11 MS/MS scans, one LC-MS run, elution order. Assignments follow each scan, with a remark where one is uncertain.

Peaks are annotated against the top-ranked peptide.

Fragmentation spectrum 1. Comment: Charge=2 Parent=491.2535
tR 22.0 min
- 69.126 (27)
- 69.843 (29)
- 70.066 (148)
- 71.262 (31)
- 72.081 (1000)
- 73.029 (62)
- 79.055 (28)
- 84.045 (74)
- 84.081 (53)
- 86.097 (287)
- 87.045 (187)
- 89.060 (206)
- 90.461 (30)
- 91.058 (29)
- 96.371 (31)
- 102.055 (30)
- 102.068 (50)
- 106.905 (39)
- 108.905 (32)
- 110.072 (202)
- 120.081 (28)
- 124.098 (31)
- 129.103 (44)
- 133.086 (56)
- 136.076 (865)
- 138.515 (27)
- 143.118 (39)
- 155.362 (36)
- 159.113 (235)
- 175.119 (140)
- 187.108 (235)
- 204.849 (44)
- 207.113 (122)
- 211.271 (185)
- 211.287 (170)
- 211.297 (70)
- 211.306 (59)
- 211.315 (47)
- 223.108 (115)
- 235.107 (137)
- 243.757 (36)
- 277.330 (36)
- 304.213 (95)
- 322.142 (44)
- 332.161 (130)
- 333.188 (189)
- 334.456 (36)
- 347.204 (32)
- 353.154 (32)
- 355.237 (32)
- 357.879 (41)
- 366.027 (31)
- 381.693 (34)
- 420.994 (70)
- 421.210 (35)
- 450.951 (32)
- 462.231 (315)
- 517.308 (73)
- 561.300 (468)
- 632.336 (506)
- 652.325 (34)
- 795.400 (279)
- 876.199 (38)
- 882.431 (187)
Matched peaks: y1 +R at 175.119 | y3 +SA at 333.188 | y4 +E at 462.231 | y5 +V at 561.300 | y6 +A at 632.336 | y7 +Y at 795.400 | y8 +S at 882.431 | b2 +VS at 187.108 | b4 +YA at 421.210 | y4-NH3 2+ at 223.108 | b3-H2O at 332.161 | a2 at 159.113 | internal YA-CO at 207.113 | internal YA at 235.107 | internal SYA at 322.142 | imm V at 72.081 | imm E-H2O at 84.045 | imm E at 102.055 | imm Y at 136.076
Best match: VSYAVESAR (99%)
Formula: C42H68N12O15 | Monoisotopic mass: 980.4927 Da | Share of listed intensity explained: 63%

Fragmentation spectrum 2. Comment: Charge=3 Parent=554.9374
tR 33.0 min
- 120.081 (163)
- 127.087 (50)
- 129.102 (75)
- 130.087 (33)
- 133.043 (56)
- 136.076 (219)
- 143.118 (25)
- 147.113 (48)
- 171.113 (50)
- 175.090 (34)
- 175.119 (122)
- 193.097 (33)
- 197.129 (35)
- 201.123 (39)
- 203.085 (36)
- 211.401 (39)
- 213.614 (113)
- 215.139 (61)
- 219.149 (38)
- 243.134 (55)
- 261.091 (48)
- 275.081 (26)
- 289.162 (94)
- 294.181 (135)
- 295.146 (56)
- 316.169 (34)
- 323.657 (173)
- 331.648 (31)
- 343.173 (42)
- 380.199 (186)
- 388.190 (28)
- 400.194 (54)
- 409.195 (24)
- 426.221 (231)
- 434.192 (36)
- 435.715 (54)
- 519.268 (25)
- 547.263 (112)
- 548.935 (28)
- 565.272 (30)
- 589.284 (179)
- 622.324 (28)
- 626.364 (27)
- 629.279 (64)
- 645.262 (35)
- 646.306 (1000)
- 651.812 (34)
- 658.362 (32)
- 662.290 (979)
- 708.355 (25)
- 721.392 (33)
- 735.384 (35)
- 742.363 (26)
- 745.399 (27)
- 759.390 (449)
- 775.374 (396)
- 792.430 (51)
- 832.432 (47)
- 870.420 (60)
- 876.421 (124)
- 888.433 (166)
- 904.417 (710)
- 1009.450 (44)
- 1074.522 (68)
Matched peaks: y1 +R at 175.119 | y2 +N at 289.162 | y3 +H at 426.221 | y3 2+ at 213.614 | y4 +Y at 589.284 | y4 2+ at 295.146 | y5 +G at 646.306 | y5 2+ at 323.657 | y6 +I at 759.390 | y6 2+ at 380.199 | y7 +E at 888.433 | b3 +RGE at 343.173 | b4 +G at 400.194 | b5 +F at 547.263 | b6 +D at 662.290 | b6 2+ at 331.648 | b7 +L at 775.374 | b7 2+ at 388.190 | b8 +E at 904.417 | b10 +IG at 1074.522 | y3-NH3 at 409.195 | y5-NH3 at 629.279 | y6-NH3 at 742.363 | y7-H2O at 870.420 | y7-H2O 2+ at 435.715 | y11-H2O 2+ at 651.812 | b6-NH3 at 645.262 | a5 at 519.268 | a8 at 876.421 | prec-H2O 3+ at 548.935 | internal IG-CO at 143.118 | internal IG at 171.113 | internal LE-CO at 215.139 | internal LE at 243.134 | imm F at 120.081 | imm Y at 136.076
Best match: RGEGFDLEIGYHNR (99%)
Formula: C72H107N23O23 | Monoisotopic mass: 1661.7910 Da | Share of listed intensity explained: 84%

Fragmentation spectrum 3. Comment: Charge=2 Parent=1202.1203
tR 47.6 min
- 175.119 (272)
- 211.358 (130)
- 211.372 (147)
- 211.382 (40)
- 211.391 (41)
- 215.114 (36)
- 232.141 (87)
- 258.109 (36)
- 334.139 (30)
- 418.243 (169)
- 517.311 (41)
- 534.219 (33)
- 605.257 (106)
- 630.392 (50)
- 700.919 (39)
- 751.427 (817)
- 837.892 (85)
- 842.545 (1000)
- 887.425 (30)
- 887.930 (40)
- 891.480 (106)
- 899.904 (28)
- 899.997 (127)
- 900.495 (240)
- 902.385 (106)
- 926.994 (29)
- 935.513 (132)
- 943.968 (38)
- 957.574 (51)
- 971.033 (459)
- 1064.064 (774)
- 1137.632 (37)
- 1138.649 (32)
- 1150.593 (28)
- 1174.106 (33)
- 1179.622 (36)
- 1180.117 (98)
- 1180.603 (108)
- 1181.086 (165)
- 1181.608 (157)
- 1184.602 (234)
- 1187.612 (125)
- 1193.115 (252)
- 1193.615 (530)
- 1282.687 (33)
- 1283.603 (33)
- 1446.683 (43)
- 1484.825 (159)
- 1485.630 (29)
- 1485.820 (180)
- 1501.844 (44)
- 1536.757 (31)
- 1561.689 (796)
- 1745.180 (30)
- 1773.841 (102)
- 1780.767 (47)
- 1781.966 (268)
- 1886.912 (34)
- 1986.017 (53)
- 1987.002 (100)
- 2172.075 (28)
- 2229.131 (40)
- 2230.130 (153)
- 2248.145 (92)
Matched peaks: y1 +R at 175.119 | y2 +G at 232.141 | y4 +SV at 418.243 | y5 +V at 517.311 | y6 +L at 630.392 | y8 +LV at 842.545 | y9 +D at 957.574 | y13 at 1501.844 | y13 2+ at 751.427 | y16 2+ +PAE at 899.997 | y17 2+ +A at 935.513 | y18 2+ +A at 971.033 | y20 2+ +GE at 1064.064 | b3 +FEG at 334.139 | b5 +EA at 534.219 | b6 +A at 605.257 | b9 +PAE at 902.385 | b12 +PQR at 1283.603 | b14 +YD at 1561.689 | b15 2+ +L at 837.892 | b16 +V at 1773.841 | b16 2+ at 887.425 | b17 +L at 1886.912 | b17 2+ at 943.968 | b18 +V at 1986.017 | b20 +SV at 2172.075 | b21 +G at 2229.131 | y2-NH3 at 215.114 | y13-NH3 at 1484.825 | y16-NH3 at 1781.966 | y16-NH3 2+ at 891.480 | y17-NH3 2+ at 926.994 | prec-H2O 2+ at 1193.115 | prec-NH3 2+ at 1193.615 | internal GEA at 258.109 | b16 2+ 13C at 887.930 | y16 2+ 13C at 900.495 | y13-NH3 13C at 1485.820
Best match: FEGEAAPAEPQRYDLVLVSVGR (99%)
Formula: C107H167N29O34 | Monoisotopic mass: 2402.2230 Da | Share of listed intensity explained: 78%

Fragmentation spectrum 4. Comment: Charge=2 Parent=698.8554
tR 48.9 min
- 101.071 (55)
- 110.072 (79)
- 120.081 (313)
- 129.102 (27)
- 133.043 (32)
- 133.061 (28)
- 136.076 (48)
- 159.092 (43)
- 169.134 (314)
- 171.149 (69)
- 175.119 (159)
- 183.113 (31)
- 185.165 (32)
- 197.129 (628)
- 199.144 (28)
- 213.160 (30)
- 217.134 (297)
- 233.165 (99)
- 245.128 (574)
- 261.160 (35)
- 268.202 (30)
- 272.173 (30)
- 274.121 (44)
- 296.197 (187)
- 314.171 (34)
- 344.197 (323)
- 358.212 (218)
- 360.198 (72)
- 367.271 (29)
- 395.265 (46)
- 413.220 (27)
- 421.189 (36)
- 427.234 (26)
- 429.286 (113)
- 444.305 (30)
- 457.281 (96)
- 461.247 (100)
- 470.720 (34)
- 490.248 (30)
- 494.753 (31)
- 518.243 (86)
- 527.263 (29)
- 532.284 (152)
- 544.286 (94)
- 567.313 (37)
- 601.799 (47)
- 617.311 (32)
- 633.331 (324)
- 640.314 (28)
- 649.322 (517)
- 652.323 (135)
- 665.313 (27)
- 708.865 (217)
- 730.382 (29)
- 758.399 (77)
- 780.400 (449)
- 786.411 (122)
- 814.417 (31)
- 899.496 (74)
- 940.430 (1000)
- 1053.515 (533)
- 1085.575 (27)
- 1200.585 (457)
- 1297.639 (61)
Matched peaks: y1 +R at 175.119 | y4 +GGA at 360.198 | y5 +T at 461.247 | y6 +A at 532.284 | y7 +T at 633.331 | y8 +F at 780.400 | y9 +C[Carbamidomethyl] at 940.430 | y9 2+ at 470.720 | y10 +I at 1053.515 | y10 2+ at 527.263 | y11 +F at 1200.585 | y12 +P at 1297.639 | y12 2+ at 649.322 | b2 +VP at 197.129 | b3 +F at 344.197 | b4 +I at 457.281 | b5 +C[Carbamidomethyl] at 617.311 | y12-H2O 2+ at 640.314 | a2 at 169.134 | a4 at 429.286 | internal PF-CO at 217.134 | internal FI-CO at 233.165 | internal PF at 245.128 | internal FI at 261.160 | internal IC[Carbamidomethyl] at 274.121 | internal PFI at 358.212 | internal FIC[Carbamidomethyl] at 421.189 | internal PFIC[Carbamidomethyl] at 518.243 | internal PFIC[Carbamidomethyl]F at 665.313 | imm F at 120.081 | imm C(cam) at 133.043
Best match: VPFIC[Carbamidomethyl]FTATGGAR (99%)
Formula: C63H97N17O17S | Monoisotopic mass: 1395.6969 Da | Share of listed intensity explained: 79%

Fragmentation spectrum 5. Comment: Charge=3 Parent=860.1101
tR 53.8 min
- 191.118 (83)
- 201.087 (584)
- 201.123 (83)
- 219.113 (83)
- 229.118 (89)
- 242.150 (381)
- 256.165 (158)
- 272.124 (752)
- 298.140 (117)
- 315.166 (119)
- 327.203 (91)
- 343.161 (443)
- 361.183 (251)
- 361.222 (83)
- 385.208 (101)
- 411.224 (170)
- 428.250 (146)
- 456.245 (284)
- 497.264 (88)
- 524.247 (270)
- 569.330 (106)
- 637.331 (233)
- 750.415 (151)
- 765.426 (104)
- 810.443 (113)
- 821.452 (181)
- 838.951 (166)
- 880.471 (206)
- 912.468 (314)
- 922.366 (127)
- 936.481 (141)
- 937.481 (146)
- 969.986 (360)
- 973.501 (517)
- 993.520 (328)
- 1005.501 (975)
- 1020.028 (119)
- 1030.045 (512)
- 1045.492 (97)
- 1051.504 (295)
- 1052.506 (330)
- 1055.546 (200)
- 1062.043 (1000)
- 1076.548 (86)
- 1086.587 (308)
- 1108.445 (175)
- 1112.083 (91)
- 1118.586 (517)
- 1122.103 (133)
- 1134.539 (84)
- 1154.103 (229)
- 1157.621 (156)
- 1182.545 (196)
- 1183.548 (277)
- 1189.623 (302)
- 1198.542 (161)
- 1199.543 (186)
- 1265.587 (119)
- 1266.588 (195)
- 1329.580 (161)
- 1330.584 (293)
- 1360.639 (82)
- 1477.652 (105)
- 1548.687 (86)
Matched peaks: y7 at 765.426 | y9 +PM at 993.520 | y9 2+ at 497.264 | y14 2+ at 810.443 | y15 2+ +G at 838.951 | y16 2+ +M[Oxidation] at 912.468 | y17 2+ +D at 969.986 | y18 2+ +A at 1005.501 | y19 2+ +L at 1062.043 | y20 2+ +L at 1118.586 | y21 2+ +A at 1154.103 | y22 2+ +A at 1189.623 | b2 +AE at 201.087 | b3 +A at 272.124 | b4 +A at 343.161 | b5 +L at 456.245 | b6 +L at 569.330 | y16-CH4SO 2+ at 880.471 | y18-CH4SO 2+ at 973.501 | y19-CH4SO 2+ at 1030.045 | y20-CH4SO 2+ at 1086.587 | y21-CH4SO 2+ at 1122.103 | y22-CH4SO 2+ at 1157.621 | b21-H2O 2+ at 1076.548 | a4 at 315.166 | a5 at 428.250 | internal AAL at 256.165 | internal EAAL at 385.208
Best match: AEAALLADM[Oxidation]GPRPYLPMSGLVAYR (90%)
Formula: C115H184N30O33S2 | Monoisotopic mass: 2577.3084 Da | Share of listed intensity explained: 61%
Further peaks fit a co-eluting peptide: AVAFM[Oxidation]MDDALLYGER, charge 2, m/z 859.40; its peaks: b3 at 242.150 | y3 at 361.183 | y4 at 524.247 | y5 at 637.331 | y6 at 750.415 | y7 at 821.452 | y8 at 936.481 | y9 at 1051.504 | y10 at 1182.545 | y11 at 1329.580

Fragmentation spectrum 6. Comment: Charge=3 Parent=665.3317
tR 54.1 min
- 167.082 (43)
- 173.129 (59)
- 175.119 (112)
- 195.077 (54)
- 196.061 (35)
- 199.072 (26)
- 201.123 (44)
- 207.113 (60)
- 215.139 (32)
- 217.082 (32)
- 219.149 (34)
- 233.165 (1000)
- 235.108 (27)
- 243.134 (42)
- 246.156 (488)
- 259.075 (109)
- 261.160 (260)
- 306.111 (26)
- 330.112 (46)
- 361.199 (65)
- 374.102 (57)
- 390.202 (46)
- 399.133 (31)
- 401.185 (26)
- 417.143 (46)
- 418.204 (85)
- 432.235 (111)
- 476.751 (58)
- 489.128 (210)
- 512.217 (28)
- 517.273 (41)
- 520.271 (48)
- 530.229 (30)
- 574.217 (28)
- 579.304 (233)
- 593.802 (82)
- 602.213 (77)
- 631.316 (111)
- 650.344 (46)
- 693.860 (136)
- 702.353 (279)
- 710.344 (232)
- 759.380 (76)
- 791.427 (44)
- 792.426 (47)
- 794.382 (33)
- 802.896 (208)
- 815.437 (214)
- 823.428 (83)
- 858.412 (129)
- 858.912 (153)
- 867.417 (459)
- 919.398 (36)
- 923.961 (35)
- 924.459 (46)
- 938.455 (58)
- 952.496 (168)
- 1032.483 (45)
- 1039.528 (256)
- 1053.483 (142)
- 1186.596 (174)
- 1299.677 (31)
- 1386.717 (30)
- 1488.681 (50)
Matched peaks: y1 +R at 175.119 | y2 +A at 246.156 | y4 +GD at 418.204 | y5 +V at 517.273 | y6 +N at 631.316 | y7 +A at 702.353 | y8 +L at 815.437 | y9 +H at 952.496 | y9 2+ at 476.751 | y10 +S at 1039.528 | y10 2+ at 520.271 | y11 +F at 1186.596 | y11 2+ at 593.802 | y12 +L at 1299.677 | y12 2+ at 650.344 | y13 +S at 1386.717 | y13 2+ at 693.860 | y14 2+ +M at 759.380 | y15 2+ +S at 802.896 | y16 2+ +E at 867.417 | y17 2+ +I at 923.961 | b2 +FI at 261.160 | b3 +E at 390.202 | y15-NH3 2+ at 794.382 | y16-H2O 2+ at 858.412 | y16-NH3 2+ at 858.912 | a2 at 233.165 | internal SL-CO at 173.129 | internal ES-H2O at 199.072 | internal SL at 201.123 | internal FS-CO at 207.113 | internal IE-CO at 215.139 | internal ES at 217.082 | internal FS at 235.108 | internal IE at 243.134 | internal SMS at 306.111 | y17 2+ 13C at 924.459
Best match: FIESMSLFSHLANVGDAR (99%)
Formula: C88H136N24O27S | Monoisotopic mass: 1992.9727 Da | Share of listed intensity explained: 72%

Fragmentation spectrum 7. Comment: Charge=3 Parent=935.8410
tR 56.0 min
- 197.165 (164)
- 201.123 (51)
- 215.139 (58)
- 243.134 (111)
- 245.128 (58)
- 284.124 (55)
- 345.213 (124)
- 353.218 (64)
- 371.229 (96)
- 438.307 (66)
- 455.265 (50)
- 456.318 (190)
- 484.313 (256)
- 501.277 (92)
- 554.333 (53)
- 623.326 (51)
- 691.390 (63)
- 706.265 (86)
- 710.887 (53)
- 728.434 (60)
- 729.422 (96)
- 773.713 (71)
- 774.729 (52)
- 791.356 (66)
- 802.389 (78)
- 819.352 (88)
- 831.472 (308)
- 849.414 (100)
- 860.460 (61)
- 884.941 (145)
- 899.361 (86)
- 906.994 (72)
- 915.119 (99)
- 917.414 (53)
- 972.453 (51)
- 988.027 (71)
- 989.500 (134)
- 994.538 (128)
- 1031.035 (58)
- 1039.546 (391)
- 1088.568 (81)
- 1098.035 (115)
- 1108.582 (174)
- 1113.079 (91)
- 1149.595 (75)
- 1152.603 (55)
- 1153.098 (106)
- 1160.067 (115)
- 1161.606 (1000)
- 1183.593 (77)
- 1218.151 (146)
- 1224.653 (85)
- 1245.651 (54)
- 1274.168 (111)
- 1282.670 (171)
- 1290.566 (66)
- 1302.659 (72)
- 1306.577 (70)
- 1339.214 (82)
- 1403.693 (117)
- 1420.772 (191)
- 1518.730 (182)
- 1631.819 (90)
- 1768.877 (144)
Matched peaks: y7 at 831.472 | y8 +Y at 994.538 | y9 +N at 1108.582 | y10 2+ +H at 623.326 | y11 +G at 1302.659 | y13 +DT at 1518.730 | y14 +I at 1631.819 | y15 +H at 1768.877 | y15 2+ at 884.941 | y18 2+ +PLV at 1039.546 | y19 2+ +F at 1113.079 | y20 2+ +P at 1161.606 | y21 2+ +L at 1218.151 | y22 2+ +E at 1282.670 | y23 2+ +I at 1339.214 | b3 +KIE at 371.229 | b4 +L at 484.313 | b6 +PF at 728.434 | b17 2+ at 988.027 | y18-NH3 2+ at 1031.035 | y20-H2O 2+ at 1152.603 | y20-NH3 2+ at 1153.098 | y22-NH3 2+ at 1274.168 | b3-H2O at 353.218 | a4 at 456.318 | internal IE-CO at 215.139 | internal IE at 243.134 | internal PF at 245.128 | internal LPFP at 455.265 | internal PFPLV at 554.333 | internal PFPLVH at 691.390
Best match: KIELPFPLVHIDTGHNYPEVIAFR (99%)
Formula: C133H201N33O34 | Monoisotopic mass: 2804.5014 Da | Share of listed intensity explained: 62%

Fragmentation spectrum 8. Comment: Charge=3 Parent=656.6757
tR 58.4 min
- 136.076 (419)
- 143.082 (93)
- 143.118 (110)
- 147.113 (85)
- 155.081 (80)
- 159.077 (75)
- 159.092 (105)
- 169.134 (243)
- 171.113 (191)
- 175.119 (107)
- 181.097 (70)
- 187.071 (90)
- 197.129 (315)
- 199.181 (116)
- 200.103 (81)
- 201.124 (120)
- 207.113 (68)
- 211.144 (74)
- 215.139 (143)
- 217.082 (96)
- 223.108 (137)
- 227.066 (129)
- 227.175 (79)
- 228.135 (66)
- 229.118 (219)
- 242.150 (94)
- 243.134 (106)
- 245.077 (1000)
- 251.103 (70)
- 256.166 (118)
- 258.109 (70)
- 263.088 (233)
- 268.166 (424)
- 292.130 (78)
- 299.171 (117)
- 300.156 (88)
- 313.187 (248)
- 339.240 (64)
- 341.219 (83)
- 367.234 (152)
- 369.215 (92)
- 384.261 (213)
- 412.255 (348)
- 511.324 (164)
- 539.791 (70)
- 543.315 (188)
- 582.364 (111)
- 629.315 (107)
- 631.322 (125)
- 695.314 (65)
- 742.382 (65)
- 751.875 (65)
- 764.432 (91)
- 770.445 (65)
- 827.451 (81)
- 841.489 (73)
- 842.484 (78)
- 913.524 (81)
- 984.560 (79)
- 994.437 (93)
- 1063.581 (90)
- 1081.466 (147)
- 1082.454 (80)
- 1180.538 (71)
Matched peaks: y2 +ED at 263.088 | y6 at 629.315 | b2 +AA at 143.082 | b3 +L at 256.166 | b4 +G at 313.187 | b5 +V at 412.255 | b6 +V at 511.324 | b7 +A at 582.364 | b9 +MN at 827.451 | y2-H2O at 245.077 | a5 at 384.261 | internal ALG at 242.150 | internal PVA at 268.166 | internal AVE at 300.156 | internal ALGV at 341.219 | internal PVAV at 367.234 | internal ATPV at 369.215
Best match: AALGVVAMNPTAAATPVAVED (90%)
Formula: C85H142N22O29S | Monoisotopic mass: 1967.0034 Da | Share of listed intensity explained: 41%

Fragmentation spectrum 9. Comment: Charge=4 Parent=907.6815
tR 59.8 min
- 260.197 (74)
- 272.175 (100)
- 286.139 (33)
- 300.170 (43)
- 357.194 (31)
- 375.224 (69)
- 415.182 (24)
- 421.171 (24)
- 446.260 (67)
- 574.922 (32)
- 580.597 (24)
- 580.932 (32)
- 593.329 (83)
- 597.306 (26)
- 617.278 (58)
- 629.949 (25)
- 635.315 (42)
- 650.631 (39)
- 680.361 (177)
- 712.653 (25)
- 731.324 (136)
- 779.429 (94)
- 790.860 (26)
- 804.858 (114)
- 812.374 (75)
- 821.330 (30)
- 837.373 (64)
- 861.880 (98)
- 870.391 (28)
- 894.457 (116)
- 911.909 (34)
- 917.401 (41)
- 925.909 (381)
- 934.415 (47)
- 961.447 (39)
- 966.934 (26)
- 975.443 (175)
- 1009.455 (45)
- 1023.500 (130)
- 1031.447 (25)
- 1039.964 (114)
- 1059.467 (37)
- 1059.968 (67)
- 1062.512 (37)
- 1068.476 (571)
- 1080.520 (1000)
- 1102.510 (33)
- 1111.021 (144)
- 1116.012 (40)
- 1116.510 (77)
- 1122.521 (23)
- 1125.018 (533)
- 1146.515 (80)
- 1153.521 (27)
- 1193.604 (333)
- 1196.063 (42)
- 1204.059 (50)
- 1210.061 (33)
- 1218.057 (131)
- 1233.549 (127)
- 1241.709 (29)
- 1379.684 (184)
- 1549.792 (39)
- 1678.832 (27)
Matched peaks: y2 +LK at 260.197 | y3 +D at 375.224 | y4 +A at 446.260 | y5 +F at 593.329 | y6 +S at 680.361 | y7 +V at 779.429 | y8 +D at 894.457 | y9 +E at 1023.500 | y10 +G at 1080.520 | y11 +I at 1193.604 | y11 2+ at 597.306 | y12 +W at 1379.684 | y14 +GL at 1549.792 | y15 +E at 1678.832 | b5 at 635.315 | b7 +SD at 837.373 | b9 +AT at 1009.455 | b10 +H at 1146.515 | b11 +S at 1233.549 | b11 2+ at 617.278 | b13 2+ +PM at 731.324 | b14 2+ +F at 804.858 | b15 2+ +N at 861.880 | b15 3+ at 574.922 | b16 2+ +Q at 925.909 | b17 2+ +V at 975.443 | b17 3+ at 650.631 | b18 2+ +E at 1039.964 | b19 2+ +G at 1068.476 | b19 3+ at 712.653 | b20 2+ +L at 1125.018 | b21 2+ +W at 1218.057 | b21 3+ at 812.374 | y10-H2O at 1062.512 | b16-NH3 2+ at 917.401 | b17-NH3 2+ at 966.934 | b18-NH3 2+ at 1031.447 | b19-H2O 2+ at 1059.467 | b19-NH3 2+ at 1059.968 | b20-H2O 2+ at 1116.012 | b20-NH3 2+ at 1116.510 | internal LW-CO at 272.175 | internal VEG at 286.139 | internal LW at 300.170 | internal GLW at 357.194 | internal IGED at 415.182 | internal SFAD at 421.171
Best match: TYRVDSDATHSPMFNQVEGLWIGEDVSFADLK (99%)
Formula: C161H239N41O53S | Monoisotopic mass: 3626.6988 Da | Share of listed intensity explained: 90%

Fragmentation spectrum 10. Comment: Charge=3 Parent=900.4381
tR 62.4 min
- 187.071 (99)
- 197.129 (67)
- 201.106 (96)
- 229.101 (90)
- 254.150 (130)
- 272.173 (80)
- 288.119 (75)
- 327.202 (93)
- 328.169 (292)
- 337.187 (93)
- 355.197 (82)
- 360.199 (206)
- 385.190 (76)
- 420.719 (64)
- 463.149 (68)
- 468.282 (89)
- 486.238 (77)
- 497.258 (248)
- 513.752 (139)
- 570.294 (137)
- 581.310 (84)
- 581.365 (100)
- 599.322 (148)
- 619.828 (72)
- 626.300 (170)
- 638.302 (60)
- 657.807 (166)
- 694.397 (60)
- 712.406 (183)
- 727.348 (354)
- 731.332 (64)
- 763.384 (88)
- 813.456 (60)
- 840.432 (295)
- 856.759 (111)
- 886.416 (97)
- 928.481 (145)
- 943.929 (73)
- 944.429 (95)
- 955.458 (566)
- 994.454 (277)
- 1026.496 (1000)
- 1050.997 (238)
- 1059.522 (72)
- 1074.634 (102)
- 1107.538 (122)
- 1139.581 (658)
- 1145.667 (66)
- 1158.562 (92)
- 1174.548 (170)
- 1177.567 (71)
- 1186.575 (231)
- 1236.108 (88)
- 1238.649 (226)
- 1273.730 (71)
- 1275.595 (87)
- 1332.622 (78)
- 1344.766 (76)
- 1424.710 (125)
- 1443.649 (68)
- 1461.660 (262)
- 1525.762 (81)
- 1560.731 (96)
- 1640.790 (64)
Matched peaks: y3 +GQR at 360.199 | y4 +H at 497.258 | y5 +E at 626.300 | y6 +T at 727.348 | y7 +L at 840.432 | y7 2+ at 420.719 | y8 +D at 955.458 | y9 +A at 1026.496 | y9 2+ at 513.752 | y10 +I at 1139.581 | y10 2+ at 570.294 | y11 +V at 1238.649 | y11 2+ at 619.828 | y13 +GE at 1424.710 | y14 +T at 1525.762 | y14 2+ at 763.384 | y15 +D at 1640.790 | y16 2+ +M at 886.416 | y17 2+ +D at 943.929 | y18 2+ +T at 994.454 | y19 2+ +I at 1050.997 | y20 2+ +L at 1107.538 | y22 2+ +GT at 1186.575 | y23 2+ +V at 1236.108 | y24 3+ +P at 856.759 | b2 +MP at 229.101 | b3 +V at 328.169 | b4 +G at 385.190 | b5 +T at 486.238 | b6 +L at 599.322 | b7 +I at 712.406 | b8 +T at 813.456 | b9 +D at 928.481 | b10 +M at 1059.522 | b11 +D at 1174.548 | b12 +T at 1275.595 | b13 +G at 1332.622 | b14 +E at 1461.660 | b15 +V at 1560.731 | y22-H2O 2+ at 1177.567 | b6-H2O at 581.310 | b7-H2O at 694.397 | b14-H2O at 1443.649 | a2 at 201.106 | internal GE at 187.071 | internal PV at 197.129 | internal PVG at 254.150 | internal TGE at 288.119 | internal PVGT at 355.197 | internal TDMD at 463.149 | internal PVGTL at 468.282 | internal PVGTLI at 581.365 | y17 2+ 13C at 944.429
Best match: MPVGTLITDMDTGEVIADLTEHGQR (70%); or PMVGTLITDMDTGEVIADLTEHGQR (30%)

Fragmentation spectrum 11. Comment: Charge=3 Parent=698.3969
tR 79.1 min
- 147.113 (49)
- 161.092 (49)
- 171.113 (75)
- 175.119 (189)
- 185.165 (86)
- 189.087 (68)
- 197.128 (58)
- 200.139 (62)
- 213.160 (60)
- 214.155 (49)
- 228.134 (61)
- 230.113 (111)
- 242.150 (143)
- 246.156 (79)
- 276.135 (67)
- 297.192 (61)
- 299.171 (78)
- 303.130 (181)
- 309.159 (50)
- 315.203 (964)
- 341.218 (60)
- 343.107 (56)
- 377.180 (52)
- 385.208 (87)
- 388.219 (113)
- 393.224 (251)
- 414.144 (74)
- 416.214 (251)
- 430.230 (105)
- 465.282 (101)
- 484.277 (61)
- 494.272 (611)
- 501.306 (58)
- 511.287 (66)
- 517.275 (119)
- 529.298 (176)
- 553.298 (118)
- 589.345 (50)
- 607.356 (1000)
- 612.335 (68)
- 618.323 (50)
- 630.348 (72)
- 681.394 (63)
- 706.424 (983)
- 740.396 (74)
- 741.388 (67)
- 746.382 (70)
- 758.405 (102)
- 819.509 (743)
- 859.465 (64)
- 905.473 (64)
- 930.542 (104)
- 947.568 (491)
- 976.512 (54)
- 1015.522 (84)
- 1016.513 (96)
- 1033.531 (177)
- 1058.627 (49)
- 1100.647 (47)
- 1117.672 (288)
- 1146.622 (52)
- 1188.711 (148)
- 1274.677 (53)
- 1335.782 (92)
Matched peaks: y1 +R at 175.119 | y2 +A at 246.156 | y3 +F at 393.224 | y4 +T at 494.272 | y5 +L at 607.356 | y6 +V at 706.424 | y7 +L at 819.509 | y8 +Q at 947.568 | y10 +GL at 1117.672 | y11 +A at 1188.711 | y12 +F at 1335.782 | b2 +TS at 189.087 | b3 +N at 303.130 | b4 +L at 416.214 | b5 +L at 529.298 | b6 +T at 630.348 | b7 +Q at 758.405 | b8 +F at 905.473 | b9 +A at 976.512 | b10 +G at 1033.531 | b11 +L at 1146.622 | b12 +Q at 1274.677 | y5-H2O at 589.345 | y8-NH3 at 930.542 | y8-H2O 2+ at 465.282 | y10-NH3 at 1100.647 | b5-H2O at 511.287 | b6-H2O at 612.335 | b7-H2O at 740.396 | b10-H2O at 1015.522 | b10-NH3 at 1016.513 | a2 at 161.092 | a4 at 388.219 | a5 at 501.306 | internal GL at 171.113 | internal LV-CO at 185.165 | internal NL-CO at 200.139 | internal LV at 213.160 | internal LQ-CO at 214.155 | internal NL at 228.134 | internal TQ at 230.113 | internal LQ at 242.150 | internal QF at 276.135 | internal GLQ at 299.171 | internal NLL at 341.218 | internal TQF at 377.180
Best match: TSNLLTQFAGLQLVLTFAR (99%)
Formula: C96H157N25O27 | Monoisotopic mass: 2092.1681 Da | Share of listed intensity explained: 79%

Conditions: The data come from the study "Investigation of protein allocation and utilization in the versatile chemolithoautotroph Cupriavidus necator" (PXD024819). Sample from Cupriavidus necator H16. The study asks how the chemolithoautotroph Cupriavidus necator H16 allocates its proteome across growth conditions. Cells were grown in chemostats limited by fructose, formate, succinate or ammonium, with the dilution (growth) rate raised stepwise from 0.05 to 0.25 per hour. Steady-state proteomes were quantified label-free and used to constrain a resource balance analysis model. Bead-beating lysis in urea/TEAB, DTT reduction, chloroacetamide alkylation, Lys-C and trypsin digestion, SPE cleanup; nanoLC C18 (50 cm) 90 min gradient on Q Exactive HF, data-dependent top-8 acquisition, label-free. Conditions of this sample: strain: H16 (DSM 428); genome: GCA_000009285.2; material: whole cells; setting: chemostat steady state; medium: minimal medium, ammonium limitation (fructose carbon source); dilution rate: 0.20 per hour. Digestion protease: trypsin. Acquisition: HCD on Q Exactive HF.